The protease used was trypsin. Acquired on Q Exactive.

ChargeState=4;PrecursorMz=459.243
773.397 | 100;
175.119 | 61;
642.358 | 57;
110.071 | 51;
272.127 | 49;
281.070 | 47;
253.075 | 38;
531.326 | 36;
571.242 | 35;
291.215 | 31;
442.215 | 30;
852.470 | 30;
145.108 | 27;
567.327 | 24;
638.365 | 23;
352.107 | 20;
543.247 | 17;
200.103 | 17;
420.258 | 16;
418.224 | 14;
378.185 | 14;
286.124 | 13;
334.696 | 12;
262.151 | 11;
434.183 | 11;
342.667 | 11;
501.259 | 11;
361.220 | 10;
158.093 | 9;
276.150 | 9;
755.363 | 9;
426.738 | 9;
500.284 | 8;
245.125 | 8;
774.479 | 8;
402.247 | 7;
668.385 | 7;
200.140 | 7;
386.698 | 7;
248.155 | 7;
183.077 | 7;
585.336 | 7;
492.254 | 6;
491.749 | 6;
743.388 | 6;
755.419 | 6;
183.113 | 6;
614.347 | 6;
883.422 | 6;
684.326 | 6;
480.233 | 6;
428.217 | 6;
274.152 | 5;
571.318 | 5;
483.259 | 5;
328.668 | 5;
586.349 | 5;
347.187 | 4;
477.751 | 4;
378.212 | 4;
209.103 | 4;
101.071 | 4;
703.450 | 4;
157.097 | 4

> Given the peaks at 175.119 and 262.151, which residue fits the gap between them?
gap=87.032; residue=serine (S); residue mass=87.032

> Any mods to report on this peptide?
Yes, the peptide has an iTRAQ 4-plex tag on the N-terminus and carbamidomethylation on C2.

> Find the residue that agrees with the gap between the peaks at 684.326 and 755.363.
The gap is 71.037, which matches alanine (A), residue mass 71.037.

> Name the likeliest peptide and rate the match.
1) [+144.1021]-EC[+57.0215]HLAQVPSHAVVSR | confident

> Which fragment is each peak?
101.071 [immonium Q], 110.071 [immonium H], 145.108 [intact tag], 158.093 [y1-NH3], 175.119 [y1], 200.103 [internal AQ], 209.103 [internal HA], 245.125 [y2-NH3], 262.151 [y2], 274.152 [b1], 286.124 [b3²⁺], 334.696 [y6²⁺], 342.667 [b4²⁺], 361.220 [y3], 378.185 [b5²⁺], 378.212 [y7²⁺], 418.224 [y8-NH3²⁺], 426.738 [y8²⁺], 434.183 [b2], 442.215 [b6²⁺], 491.749 [b7²⁺], 492.254 [internal PSHAV], 531.326 [y5], 543.247 [a3], 571.242 [b3], 668.385 [y6], 684.326 [b4], 755.363 [b5], 755.419 [y7], 852.470 [y8], 883.422 [b6]